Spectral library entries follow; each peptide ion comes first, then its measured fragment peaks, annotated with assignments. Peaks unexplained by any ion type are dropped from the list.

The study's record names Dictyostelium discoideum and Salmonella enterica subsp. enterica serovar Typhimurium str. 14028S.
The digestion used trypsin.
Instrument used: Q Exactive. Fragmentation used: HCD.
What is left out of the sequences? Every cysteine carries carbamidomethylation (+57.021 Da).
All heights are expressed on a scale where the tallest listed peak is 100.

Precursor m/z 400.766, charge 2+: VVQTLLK
> 101.07|6% immonium Q
> 129.10|15% y1-H2O
> 130.09|10% y1-NH3
> 147.11|25% y1
> 171.15|100% a2
> 187.14|3% TL-CO internal
> 199.14|20% b2
> 212.10|5% QT-H2O internal
> 215.14|7% TL internal
> 228.13|5% VQ internal
> 230.11|11% QT internal
> 260.20|18% y2
> 292.69|4% y5-H2O(2+)
> 311.17|4% VQT-H2O internal
> 325.19|11% QTL-H2O internal
> 329.18|6% VQT internal
> 343.20|11% QTL internal
> 373.28|9% y3
> 474.33|17% y4
> 584.37|20% y5-H2O
> 585.36|32% y5-NH3
> 602.38|42% y5
> 701.45|32% y6
Confidence: 99%

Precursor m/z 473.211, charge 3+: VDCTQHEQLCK
> 102.06|12% immonium E
> 110.07|24% immonium H
> 129.10|91% y1-H2O
> 130.09|37% y1-NH3
> 133.04|41% immonium C(cam)
> 147.11|68% y1
> 187.11|50% a2
> 215.10|22% b2
> 276.07|21% DC internal
> 307.14|59% y2
> 407.70|13% y6(2+)
> 462.72|14% y7-H2O(2+)
> 463.21|15% y7-NH3(2+)
> 522.25|21% y8(2+)
> 593.75|19% y9-NH3(2+)
> 602.26|45% y9(2+)
> 650.77|13% y10-H2O(2+)
> 651.27|18% y10-NH3(2+)
> 659.78|100% y10(2+)
> 677.33|25% y5
> 814.39|47% y6
> 1043.48|16% y8
Confidence: 99%